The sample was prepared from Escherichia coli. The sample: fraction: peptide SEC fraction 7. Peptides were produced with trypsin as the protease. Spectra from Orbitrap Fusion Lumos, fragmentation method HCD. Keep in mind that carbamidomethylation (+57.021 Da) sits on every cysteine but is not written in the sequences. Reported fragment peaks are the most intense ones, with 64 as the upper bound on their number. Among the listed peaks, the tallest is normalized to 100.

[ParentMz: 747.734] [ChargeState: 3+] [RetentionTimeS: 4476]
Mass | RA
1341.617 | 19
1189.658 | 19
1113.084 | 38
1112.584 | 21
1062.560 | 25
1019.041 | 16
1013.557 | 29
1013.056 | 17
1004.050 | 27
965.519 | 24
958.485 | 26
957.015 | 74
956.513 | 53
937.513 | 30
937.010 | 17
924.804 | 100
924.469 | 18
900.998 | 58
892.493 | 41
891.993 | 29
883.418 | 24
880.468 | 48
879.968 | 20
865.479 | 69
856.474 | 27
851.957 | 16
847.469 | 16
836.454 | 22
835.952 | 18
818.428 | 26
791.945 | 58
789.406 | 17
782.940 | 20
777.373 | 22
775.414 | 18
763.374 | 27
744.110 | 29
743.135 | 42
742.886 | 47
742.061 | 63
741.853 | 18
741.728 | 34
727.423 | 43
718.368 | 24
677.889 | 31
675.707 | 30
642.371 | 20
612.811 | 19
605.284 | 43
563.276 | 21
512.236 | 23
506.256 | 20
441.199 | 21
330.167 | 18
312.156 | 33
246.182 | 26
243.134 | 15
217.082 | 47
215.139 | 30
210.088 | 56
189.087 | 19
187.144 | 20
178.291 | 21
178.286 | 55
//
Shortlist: {"SELE(-h2o)AFEVALENVRPTVEVK": "40%"}
Fragment assignments:
ion	m/z
y17 2+ 13C	957.015
y15 2+	865.479
precursor-NH3 3+	742.061
y14 2+	791.945
y16 2+	900.998
y17 2+	956.513
b2	217.082
y13 2+	727.423
y16-H2O 2+ 13C	892.493
precursor-H2O 3+	741.728
b3-H2O	312.156
y12 2+	677.889
y18 3+	675.707
y16-H2O 2+	891.993
y18 2+ 13C	1013.557
y18-H2O 2+	1004.050
y15-H2O 2+	856.474
y2	246.182
b5	512.236
b4	441.199
y14-H2O 2+	782.940
y11 2+	642.371
a2	189.087
b3	330.167
y18 2+	1013.056